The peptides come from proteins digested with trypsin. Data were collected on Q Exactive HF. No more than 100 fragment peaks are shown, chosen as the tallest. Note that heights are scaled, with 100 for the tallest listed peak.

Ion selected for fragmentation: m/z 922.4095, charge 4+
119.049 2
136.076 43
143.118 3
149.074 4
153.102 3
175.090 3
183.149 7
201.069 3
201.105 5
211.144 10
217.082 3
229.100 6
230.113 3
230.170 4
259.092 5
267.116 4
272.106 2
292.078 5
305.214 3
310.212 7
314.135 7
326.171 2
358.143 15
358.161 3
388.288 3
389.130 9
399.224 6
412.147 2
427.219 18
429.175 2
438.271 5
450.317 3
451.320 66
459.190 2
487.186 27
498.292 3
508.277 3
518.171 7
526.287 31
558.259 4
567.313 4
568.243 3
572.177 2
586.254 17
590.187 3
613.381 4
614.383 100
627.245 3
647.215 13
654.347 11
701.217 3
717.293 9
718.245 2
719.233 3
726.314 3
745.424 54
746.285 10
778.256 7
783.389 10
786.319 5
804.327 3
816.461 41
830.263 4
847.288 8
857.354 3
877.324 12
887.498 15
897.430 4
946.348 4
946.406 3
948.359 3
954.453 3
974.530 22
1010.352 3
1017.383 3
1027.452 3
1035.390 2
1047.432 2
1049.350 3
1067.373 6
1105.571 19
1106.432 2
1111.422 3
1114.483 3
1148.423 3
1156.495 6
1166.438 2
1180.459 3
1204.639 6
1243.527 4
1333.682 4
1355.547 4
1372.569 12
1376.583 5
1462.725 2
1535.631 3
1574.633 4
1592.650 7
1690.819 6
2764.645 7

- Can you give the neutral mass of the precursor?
  Computed: 3685.609 Da. Method: (m/z − 1.00728) × 4.

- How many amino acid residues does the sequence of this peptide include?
  It contains 29 residues.

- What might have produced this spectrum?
  TDPLVQENGC(+57.02)EEYGIMC(+57.02)PMEEVMSAAMYK(+304.21)
ID confidence: 99%
Lower-ranked matches: none in contention

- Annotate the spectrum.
  y2	614.383
y1	451.320
y3	745.424
imm Y	136.076
y4	816.461
b5	526.287
int(PMEE)	487.186
y6	974.530
y7	1105.571
b4	427.219
int(PMEEV)	586.254
int(PME)	358.143
y5	887.498
b12	1372.569
b6	654.347
int(PL)	211.144
b7	783.389
int(PMEEVM)	717.293
int(MC(+57.02)P)	389.130
b3	314.135
int(PL-CO)	183.149
b14	1592.650
int(PLV)	310.212
int(C(+57.02)PME)	518.171
int(PM)	229.100
y8	1204.639
a4	399.224
y12	1690.819
int(PLVQ)	438.271
int(EE)	259.092
int(PM-CO)	201.105
int(MC(+57.02))	292.078
b8	897.430
b11	1243.527
b12-NH3	1355.547
b14-H2O	1574.633
y9	1333.682
int(PLVQE)	567.313
b10	1114.483
tag ion	305.214
b9	954.453
b5-H2O	508.277
a5	498.292
b2	217.082
b13	1535.631
int(SAA)	230.113
int(EEV)	358.161
int(QENG)	429.175
int(DPL)	326.171
y10	1462.725

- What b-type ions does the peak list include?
  b2, b3, b4, b5, b6, b7, b8, b9, b10, b11, b12, b13 and b14.

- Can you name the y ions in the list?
  y1, y2, y3, y4, y5, y6, y7, y8, y9, y10 and y12.

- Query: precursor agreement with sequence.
  The error is -0.7 ppm, given a calculated m/z of 922.4101.

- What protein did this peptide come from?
  Oxidation resistance protein 1 (Oxr1, Q4V8B0), residues 240 to 268.